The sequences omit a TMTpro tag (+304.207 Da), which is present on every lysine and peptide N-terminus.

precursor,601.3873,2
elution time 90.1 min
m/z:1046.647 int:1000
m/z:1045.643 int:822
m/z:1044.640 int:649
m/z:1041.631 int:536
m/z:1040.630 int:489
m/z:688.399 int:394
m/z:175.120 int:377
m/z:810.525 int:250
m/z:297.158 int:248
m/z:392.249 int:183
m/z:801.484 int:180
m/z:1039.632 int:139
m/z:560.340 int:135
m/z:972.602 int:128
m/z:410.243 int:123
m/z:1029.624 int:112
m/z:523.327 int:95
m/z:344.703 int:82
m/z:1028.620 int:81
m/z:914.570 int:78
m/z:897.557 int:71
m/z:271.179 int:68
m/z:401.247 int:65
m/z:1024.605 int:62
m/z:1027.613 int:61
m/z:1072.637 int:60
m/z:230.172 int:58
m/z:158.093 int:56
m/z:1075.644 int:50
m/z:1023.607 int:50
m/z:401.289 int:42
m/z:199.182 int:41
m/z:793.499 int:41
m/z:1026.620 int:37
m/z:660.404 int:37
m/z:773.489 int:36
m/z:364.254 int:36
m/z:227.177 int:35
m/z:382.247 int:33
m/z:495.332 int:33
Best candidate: SPAQILLR - 80% or SPAQILIR - 20%
These differ only by I and L, which have the same mass.
Peaks accounted for, assuming the first:
175.120 → y1 +R
401.289 → y3 +LL
810.525 → y7
392.249 → b1 +S
560.340 → b3 +PA
688.399 → b4 +Q
801.484 → b5 +I
914.570 → b6 +L
158.093 → y1-17
271.179 → y2-17
793.499 → y7-17
364.254 → a1
660.404 → a4
773.489 → a5
297.158 → PAQ internal
410.243 → PAQI internal
523.327 → PAQIL internal

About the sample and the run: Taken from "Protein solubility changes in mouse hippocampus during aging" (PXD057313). Sampled organism(s): Mus musculus. Sample details: run type: fraction series; material: hippocampus; fraction: 8. Proteolysis was carried out with trypsin. Acquisition: HCD on Orbitrap Exploris 480.